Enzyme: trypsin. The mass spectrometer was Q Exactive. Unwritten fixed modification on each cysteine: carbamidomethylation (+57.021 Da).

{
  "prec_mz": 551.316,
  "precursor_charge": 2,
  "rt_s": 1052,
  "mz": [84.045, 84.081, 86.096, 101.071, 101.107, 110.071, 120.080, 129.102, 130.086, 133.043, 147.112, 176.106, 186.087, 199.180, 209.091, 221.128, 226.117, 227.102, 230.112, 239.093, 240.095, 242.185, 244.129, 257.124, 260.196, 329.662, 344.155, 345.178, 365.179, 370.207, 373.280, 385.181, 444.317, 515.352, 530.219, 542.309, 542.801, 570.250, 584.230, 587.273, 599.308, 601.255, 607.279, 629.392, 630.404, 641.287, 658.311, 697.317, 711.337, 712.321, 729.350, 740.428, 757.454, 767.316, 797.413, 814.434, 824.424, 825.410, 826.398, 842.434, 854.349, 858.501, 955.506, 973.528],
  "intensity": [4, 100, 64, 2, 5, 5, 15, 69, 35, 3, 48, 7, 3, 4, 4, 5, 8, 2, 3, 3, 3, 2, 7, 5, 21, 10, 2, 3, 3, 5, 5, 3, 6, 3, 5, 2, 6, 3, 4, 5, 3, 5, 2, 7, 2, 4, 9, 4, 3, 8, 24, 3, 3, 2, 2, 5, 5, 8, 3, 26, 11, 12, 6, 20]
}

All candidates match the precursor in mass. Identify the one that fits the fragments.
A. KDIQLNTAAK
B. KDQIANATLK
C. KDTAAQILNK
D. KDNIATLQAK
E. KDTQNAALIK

E, peptide KDTQNAALIK.

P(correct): 0.99
Fragment matches:
* 147.112 = y1
* 260.196 = y2
* 373.280 = y3
* 444.317 = y4
* 515.352 = y5
* 629.392 = y6
* 757.454 = y7
* 858.501 = y8
* 973.528 = y9
* 244.129 = b2
* 345.178 = b3
* 587.273 = b5
* 658.311 = b6
* 329.662 = b6++
* 729.350 = b7
* 365.179 = b7++
* 842.434 = b8
* 129.102 = y1-H2O
* 130.086 = y1-NH3
* 242.185 = y2-H2O
* 740.428 = y7-NH3
* 226.117 = b2-H2O
* 227.102 = b2-NH3
* 570.250 = b5-NH3
* 641.287 = b6-NH3
* 711.337 = b7-H2O
* 712.321 = b7-NH3
* 824.424 = b8-H2O
* 825.410 = b8-NH3
* 101.107 = a1
* 814.434 = a8
* 542.309 = prec-H2O++
* 542.801 = prec-NH3++
* 186.087 = internal NA
* 230.112 = internal TQ
* 257.124 = internal NAA
* 344.155 = internal TQN
* 370.207 = internal NAAL
* 385.181 = internal QNAA
* 84.045 = Q-NH3 immonium
* 84.081 = K-NH3 immonium
* 86.096 = L/I immonium
* 101.071 = Q immonium